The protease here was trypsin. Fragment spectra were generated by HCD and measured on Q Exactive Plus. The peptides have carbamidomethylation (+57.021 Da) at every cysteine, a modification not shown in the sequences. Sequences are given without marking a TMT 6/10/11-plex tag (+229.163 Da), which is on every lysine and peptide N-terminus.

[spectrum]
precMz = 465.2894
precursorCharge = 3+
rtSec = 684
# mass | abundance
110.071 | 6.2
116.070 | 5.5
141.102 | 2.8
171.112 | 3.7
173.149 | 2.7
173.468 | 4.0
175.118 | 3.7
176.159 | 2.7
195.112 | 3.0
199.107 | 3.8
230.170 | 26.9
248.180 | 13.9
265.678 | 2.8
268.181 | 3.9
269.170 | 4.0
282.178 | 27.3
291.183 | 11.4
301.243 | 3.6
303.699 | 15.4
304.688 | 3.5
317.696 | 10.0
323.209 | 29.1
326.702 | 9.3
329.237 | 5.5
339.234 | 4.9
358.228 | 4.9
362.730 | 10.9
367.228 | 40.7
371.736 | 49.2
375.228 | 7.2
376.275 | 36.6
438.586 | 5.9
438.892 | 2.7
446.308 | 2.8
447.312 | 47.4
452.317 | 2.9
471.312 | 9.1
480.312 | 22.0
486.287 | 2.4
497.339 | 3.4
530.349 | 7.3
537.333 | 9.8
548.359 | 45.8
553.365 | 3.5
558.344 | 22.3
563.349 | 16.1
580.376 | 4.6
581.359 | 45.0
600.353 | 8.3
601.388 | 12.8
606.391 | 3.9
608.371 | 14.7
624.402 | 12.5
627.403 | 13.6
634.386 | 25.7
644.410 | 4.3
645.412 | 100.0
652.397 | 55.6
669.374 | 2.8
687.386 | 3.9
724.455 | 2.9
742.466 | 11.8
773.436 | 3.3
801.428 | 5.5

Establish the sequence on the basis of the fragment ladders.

The precursor, m/z 465.2894 with charge state 3+, has neutral mass 1392.846 Da.

The y-ion series, read from the C-terminus, with a start of 19.018 (water plus a proton):
y1 376.275: +357.257 = K(+229.16)
y2 447.312: +71.037 = A
y3 548.359: +101.047 = T
y4 645.412: +97.053 = P
y5 742.466: +97.054 = P
Taking the last y ion from MH+ leaves 651.39 = a gap, not read here

b ions read from the N-terminal end; the starting point is a proton (1.007):
b1 367.228: +366.221 = H with the terminal +229.16
b2 480.312: +113.084 = L/I
b3 581.359: +101.047 = T
b4 652.397: +71.038 = A

HLTAPPTAK matches; calculated mass 1392.849 Da. Telling L from I takes more than these masses.

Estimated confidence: confident
Assigned peaks: 110.071 imm. H, 171.112 int PT-CO, 195.112 int PP, 199.107 int PT, 230.170 intact tag, 265.678 y3-H2O++, 282.178 b3-H2O++, 291.183 b3++, 317.696 b4-H2O++, 323.209 y4++, 326.702 b4++, 339.234 a1, 362.730 y5-H2O++, 367.228 b1, 371.736 y5++, 375.228 b5++, 376.275 y1, 447.312 y2, 452.317 a2, 480.312 b2, 530.349 y3-H2O, 548.359 y3, 553.365 a3, 563.349 b3-H2O, 581.359 b3, 624.402 a4, 627.403 y4-H2O, 634.386 b4-H2O, 645.412 y4, 652.397 b4, 724.455 y5-H2O, 742.466 y5